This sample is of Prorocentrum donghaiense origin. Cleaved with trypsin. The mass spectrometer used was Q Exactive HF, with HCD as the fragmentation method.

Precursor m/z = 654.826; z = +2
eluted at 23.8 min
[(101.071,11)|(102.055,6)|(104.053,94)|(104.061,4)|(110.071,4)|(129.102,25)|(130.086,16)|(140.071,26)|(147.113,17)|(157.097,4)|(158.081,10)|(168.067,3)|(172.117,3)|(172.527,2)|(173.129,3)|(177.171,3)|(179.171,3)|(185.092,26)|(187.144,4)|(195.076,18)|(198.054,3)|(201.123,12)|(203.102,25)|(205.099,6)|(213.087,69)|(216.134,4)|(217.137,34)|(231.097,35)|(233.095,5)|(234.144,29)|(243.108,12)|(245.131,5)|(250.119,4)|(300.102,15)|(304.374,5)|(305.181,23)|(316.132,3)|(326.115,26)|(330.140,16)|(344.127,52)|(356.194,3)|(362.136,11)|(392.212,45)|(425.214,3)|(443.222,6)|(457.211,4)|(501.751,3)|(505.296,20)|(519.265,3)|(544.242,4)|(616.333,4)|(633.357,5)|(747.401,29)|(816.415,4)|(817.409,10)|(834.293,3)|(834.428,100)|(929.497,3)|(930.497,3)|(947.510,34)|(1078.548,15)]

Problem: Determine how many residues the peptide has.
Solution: Residue count: 12.

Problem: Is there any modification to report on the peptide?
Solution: Modifications to report: none.

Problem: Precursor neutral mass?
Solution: It is 1307.637 Da, since (m/z − 1.00728) × 2 gives that value.

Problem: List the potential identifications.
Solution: ETMLSNQLSASK (0.99)

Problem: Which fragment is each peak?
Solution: 101.071 = Q immonium | 102.055 = a1+ | 104.053 = M immonium | 129.102 = y1-H2O+ | 130.086 = y1-NH3+ | 147.113 = y1+ | 173.129 = int LS-CO | 201.123 = int LS | 203.102 = a2+ | 205.099 = int TM-CO | 213.087 = b2-H2O+ | 216.134 = y2-H2O+ | 217.137 = int ML-CO | 231.097 = b2+ | 233.095 = int TM | 234.144 = y2+ | 243.108 = int NQ | 245.131 = int ML | 305.181 = y3+ | 330.140 = int SNQ | 344.127 = b3-H2O+ | 356.194 = int NQL | 362.136 = b3+ | 392.212 = y4+ | 443.222 = int LSNQ | 457.211 = b4-H2O+ | 505.296 = y5+ | 544.242 = b5-H2O+ | 616.333 = y6-NH3+ | 633.357 = y6+ | 747.401 = y7+ | 816.415 = y8-H2O+ | 817.409 = y8-NH3+ | 834.428 = y8+ | 929.497 = y9-H2O+ | 930.497 = y9-H2O+ 13C | 947.510 = y9+ | 1078.548 = y10+